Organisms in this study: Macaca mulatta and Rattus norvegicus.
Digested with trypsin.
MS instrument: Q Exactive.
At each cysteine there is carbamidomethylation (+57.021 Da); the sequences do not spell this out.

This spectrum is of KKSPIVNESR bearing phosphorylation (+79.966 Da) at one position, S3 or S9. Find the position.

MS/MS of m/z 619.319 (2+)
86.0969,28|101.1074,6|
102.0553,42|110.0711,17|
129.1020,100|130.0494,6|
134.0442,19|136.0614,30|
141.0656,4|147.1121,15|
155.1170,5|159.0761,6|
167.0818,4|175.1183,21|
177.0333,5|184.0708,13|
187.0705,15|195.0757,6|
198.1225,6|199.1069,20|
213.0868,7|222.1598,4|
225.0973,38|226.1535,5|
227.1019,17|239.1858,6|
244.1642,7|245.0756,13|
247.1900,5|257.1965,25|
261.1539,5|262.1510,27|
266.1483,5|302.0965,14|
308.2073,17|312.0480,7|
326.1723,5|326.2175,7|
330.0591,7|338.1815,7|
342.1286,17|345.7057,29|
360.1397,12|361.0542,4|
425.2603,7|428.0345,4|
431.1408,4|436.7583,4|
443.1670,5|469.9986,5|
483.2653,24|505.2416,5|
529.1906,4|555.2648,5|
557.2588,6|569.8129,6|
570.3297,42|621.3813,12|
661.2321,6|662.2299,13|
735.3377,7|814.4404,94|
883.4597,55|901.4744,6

The location is S3: KKS(+79.97)PIVNESR. S3, not S9, is consistent with y2 at 262.1510, y4 at 505.2416 and y7 at 814.4404.

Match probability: 99%
Ion assignments: 175.1183 y1 | 262.1510 y2 | 505.2416 y4 | 814.4404 y7 | 555.2648 y9(2+) | 257.1965 b2 | 883.4597 y8-H3PO4 | 239.1858 b2-H2O | 326.2175 b3-H3PO4 | 101.1074 a1 | 570.3297 prec-H3PO4(2+) | 86.0969 L/I immonium | 102.0553 E immonium